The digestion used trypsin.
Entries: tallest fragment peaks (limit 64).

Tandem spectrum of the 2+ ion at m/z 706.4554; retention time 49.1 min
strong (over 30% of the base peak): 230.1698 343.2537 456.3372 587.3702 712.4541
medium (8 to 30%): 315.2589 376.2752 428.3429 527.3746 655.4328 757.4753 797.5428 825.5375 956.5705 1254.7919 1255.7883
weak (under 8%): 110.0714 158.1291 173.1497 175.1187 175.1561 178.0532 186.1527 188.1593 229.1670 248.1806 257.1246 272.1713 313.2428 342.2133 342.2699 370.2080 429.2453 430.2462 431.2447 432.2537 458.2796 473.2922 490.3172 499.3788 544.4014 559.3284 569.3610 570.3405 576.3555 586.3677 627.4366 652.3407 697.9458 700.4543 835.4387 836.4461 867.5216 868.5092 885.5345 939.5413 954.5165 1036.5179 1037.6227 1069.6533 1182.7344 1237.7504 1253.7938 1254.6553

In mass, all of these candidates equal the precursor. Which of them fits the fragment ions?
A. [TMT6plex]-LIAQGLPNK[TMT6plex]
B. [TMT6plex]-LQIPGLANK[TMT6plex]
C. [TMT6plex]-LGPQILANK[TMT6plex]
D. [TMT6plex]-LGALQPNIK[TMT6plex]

It's A: [TMT6plex]-LIAQGLPNK[TMT6plex]. How many b and y ions match? 14 for A, 4 for B, 4 for C and 5 for D.

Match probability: 99%
What each peak is: 230.1698 is intact tag | 257.1246 is int AQG | 315.2589 is a1 | 342.2133 is y4-NH3^2+ | 343.2537 is b1 | 370.2080 is int IAQG | 376.2752 is y1 | 428.3429 is a2 | 456.3372 is b2 | 473.2922 is y2-NH3 | 490.3172 is y2 | 499.3788 is a3 | 527.3746 is b3 | 569.3610 is y3-H2O | 570.3405 is y3-NH3 | 587.3702 is y3 | 627.4366 is a4 | 655.4328 is b4 | 697.9458 is prec-NH3^2+ | 700.4543 is y4 | 712.4541 is b5 | 757.4753 is y5 | 797.5428 is a6 | 825.5375 is b6 | 868.5092 is y6-NH3 | 885.5345 is y6 | 939.5413 is y7-NH3 | 956.5705 is y7 | 1069.6533 is y8